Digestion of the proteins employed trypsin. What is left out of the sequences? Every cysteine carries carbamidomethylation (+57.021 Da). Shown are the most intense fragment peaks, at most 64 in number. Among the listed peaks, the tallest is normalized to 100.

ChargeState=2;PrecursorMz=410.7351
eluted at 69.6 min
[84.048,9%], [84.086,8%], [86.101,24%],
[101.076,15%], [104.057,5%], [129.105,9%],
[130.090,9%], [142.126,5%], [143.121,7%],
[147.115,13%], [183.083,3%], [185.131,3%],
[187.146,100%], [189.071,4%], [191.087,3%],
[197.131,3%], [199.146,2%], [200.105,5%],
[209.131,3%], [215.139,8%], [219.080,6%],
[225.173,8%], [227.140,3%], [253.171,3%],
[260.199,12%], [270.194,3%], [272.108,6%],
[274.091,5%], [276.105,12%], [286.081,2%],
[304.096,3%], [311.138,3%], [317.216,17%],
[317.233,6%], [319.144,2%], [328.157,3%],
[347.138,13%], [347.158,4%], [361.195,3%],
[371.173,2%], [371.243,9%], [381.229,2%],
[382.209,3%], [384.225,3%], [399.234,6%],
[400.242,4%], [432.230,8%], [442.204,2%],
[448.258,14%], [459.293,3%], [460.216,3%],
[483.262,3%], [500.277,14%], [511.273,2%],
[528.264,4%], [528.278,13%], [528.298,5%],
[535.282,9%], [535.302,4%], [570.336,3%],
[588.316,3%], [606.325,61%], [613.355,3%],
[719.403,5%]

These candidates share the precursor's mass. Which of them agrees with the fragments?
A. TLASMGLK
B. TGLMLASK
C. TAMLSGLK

Option A, TLASMGLK. b and y ions matched: 8 for A, 2 for B and 4 for C.

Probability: 99%
Interpreted peaks: 187.15 -> a(2), 606.33 -> y(6), 317.22 -> y(3), 448.26 -> y(4), 147.12 -> y(1), 347.14 -> int(ASMG), 260.20 -> y(2), 535.28 -> y(5), 215.14 -> b(2), 219.08 -> int(SM), 719.40 -> y(7), 189.07 -> int(MG), 197.13 -> b(2)-18, 588.32 -> y(6)-18